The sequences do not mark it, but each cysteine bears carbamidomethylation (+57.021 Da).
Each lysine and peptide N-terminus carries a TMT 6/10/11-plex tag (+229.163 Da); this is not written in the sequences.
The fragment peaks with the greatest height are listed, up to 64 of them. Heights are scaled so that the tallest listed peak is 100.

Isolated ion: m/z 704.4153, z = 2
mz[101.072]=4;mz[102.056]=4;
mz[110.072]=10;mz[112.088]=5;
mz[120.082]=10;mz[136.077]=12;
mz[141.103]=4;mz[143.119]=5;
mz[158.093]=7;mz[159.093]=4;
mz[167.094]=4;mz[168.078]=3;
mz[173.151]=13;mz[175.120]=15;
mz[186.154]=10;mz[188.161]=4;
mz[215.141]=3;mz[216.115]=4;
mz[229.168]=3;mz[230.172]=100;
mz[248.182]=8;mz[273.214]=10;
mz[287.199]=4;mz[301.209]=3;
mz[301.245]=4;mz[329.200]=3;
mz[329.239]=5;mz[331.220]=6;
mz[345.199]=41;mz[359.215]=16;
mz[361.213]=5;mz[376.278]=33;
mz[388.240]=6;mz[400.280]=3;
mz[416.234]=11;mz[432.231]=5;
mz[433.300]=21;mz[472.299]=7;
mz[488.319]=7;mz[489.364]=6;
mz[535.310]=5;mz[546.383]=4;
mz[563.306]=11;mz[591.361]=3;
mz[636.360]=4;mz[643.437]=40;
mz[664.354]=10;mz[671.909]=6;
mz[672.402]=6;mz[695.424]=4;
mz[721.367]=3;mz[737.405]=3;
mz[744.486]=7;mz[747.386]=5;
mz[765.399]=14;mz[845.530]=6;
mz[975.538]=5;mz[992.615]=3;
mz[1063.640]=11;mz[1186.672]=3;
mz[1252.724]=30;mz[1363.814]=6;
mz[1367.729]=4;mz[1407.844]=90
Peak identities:
376.278: y(1)
433.300: y(2)
546.383: y(3)
643.437: y(4)
744.486: y(5)
845.530: y(6)
1063.640: y(8)
345.199: b(1)
416.234: b(2)
563.306: b(3)
664.354: b(4)
765.399: b(5)
975.538: b(7)
747.386: b(5)-H2O
388.240: a(2)
535.310: a(3)
636.360: a(4)
737.405: a(5)
120.082: imm. F
230.172: cleaved tag
Likeliest peptide: N(+0.98)AFTTPIGK (99%)
Elemental formula: C59[13C]8H108N12[15N]2O18
Calculated monoisotopic mass: 1406.8175 Da
Explained intensity: 49%
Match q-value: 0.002
Protein match: ABC-type transporter, periplasmic component: HAAT family (livK1, Q0K8G3)
Protein's organism: Cupriavidus necator
Precursor neutral mass: 1406.816 Da

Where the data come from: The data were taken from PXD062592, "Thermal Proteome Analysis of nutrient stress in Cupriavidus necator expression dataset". The sample analysed here came from Cupriavidus necator H16. Protease used: trypsin. MS instrument: Q Exactive. Multiply charged fragments may be listed at their singly charged m/z, since the data were charge-deconvoluted.